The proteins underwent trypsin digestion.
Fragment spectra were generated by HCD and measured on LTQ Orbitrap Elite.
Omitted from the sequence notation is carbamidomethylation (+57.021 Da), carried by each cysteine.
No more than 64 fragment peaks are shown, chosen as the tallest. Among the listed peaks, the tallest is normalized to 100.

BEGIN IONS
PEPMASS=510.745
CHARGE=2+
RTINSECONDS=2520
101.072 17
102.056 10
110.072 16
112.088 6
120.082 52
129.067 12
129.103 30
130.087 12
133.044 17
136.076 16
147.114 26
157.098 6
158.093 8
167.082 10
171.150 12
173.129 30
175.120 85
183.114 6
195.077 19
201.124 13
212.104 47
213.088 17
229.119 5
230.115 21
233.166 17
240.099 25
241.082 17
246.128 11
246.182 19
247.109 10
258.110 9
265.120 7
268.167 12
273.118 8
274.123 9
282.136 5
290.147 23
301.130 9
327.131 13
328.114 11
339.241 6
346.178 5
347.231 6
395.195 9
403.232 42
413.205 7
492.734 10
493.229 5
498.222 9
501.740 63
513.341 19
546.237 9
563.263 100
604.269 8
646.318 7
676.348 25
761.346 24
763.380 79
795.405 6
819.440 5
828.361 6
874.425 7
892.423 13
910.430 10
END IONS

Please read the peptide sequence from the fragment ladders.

Precursor m/z = 510.745, charge = 2+, neutral mass = 1019.475 Da.

The y series goes from the C-terminus, and its starting value is water plus a proton (19.018):
y1 175.120: +156.102 = R
y2 290.147: +115.027 = D
y3 403.232: +113.085 = L/I
y4 563.263: +160.031 = C(+57.02)
y5 676.348: +113.085 = L/I
y6 763.380: +87.032 = S
y7 892.423: +129.043 = E
Final y -> MH+: 128.06 = Q

Peptide: QESLCLDR | calculated mass: 1019.471 Da. Note that the steps do not separate L from I.

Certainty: near certain
Matched peaks: 563.263 -> y4, 175.120 -> y1, 763.380 -> y6, 501.740 -> precursor-H2O^2+, 403.232 -> y3, 173.129 -> int SL-CO, 240.099 -> b2-H2O, 676.348 -> y5, 290.147 -> y2, 230.115 -> a2, 241.082 -> b2-NH3, 101.072 -> a1, 133.044 -> imm C(cam), 201.124 -> int SL, 892.423 -> y7, 327.131 -> b3-H2O, 328.114 -> b3-NH3, 246.128 -> int LC-CO, 102.056 -> imm E, 546.237 -> y4-NH3, 258.110 -> b2, 274.123 -> int LC, 158.093 -> y1-NH3, 273.118 -> y2-NH3, 112.088 -> imm R-NH3, 183.114 -> int SL-H2O, 828.361 -> b7-H2O, 282.136 -> y4^2+, 229.119 -> int LD